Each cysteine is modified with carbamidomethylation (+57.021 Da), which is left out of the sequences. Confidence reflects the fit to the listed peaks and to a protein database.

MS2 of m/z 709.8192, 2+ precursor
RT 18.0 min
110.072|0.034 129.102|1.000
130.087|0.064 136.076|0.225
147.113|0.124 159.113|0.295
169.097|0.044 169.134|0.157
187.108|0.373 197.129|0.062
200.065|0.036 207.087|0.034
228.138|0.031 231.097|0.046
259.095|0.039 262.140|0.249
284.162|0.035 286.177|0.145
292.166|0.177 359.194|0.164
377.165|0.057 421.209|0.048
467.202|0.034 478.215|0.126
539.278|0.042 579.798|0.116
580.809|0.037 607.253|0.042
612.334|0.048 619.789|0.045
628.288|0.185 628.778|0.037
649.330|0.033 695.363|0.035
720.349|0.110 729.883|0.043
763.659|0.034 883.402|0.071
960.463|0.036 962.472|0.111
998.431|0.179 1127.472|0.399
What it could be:
- YKEDYIETDDK (99%)
Elemental formula: C62H91N13O25; Error: -0.7 ppm; Bonds covered: 10 of 10; Protein match: Serine/threonine-protein kinase LMTK2 (LMTK2, Q8IWU2); Species: Homo sapiens
Annotated peaks: y(1) (147.113) | y(2) (262.140) | y(3) (377.165) | y(4) (478.215) | y(5) (607.253) | y(6) (720.349) | y(7) (883.402) | y(8) (998.431) | y(9) (1127.472) | y(10)^2+ (628.288) | b(2) (292.166) | b(3) (421.209) | y(1)-H2O (129.102) | y(1)-NH3 (130.087) | immonium Y (136.076)

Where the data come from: The sample analysed here came from Homo sapiens. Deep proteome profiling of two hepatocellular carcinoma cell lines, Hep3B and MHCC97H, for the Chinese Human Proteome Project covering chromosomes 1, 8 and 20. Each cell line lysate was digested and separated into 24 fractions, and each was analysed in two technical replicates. Sample details: run type: fraction series; strain: MHCC97H; material: cells; health: hepatocellular carcinoma; method: Q Exactive, data-dependent LC-MS/MS; fraction: fraction 12. Fragmentation technique: HCD.